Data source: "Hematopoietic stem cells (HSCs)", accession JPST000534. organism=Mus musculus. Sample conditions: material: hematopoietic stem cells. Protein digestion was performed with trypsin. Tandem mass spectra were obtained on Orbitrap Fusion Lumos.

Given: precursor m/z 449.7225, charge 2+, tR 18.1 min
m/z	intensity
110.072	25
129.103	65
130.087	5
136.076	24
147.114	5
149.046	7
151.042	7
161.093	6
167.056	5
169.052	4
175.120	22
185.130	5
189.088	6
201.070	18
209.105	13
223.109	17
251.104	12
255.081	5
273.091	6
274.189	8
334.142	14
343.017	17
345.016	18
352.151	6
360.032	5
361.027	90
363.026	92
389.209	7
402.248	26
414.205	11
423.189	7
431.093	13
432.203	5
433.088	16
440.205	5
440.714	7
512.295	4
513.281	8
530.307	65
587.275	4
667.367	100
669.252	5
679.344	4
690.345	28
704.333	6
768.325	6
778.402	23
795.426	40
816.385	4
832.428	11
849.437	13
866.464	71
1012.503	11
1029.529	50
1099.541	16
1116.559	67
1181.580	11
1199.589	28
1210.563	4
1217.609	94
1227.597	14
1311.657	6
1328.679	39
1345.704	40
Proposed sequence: AHSEDAIR (0.90)
Mods: none | Molecular formula: C36H59N13O14 | Calculated mass: 897.4304 Da | Mass error: +0.0 ppm | Explained intensity: 8% | Bonds covered: 3 of 7 | Protein: Thymidylate kinase (Dtymk, P97930) | Stretches of unproven order: S3-I7
Peak identities:
  110.072 H immonium
  175.120 y1
  209.105 b2
  414.205 y7^2
  440.714 p-H2O^2
  690.345 y6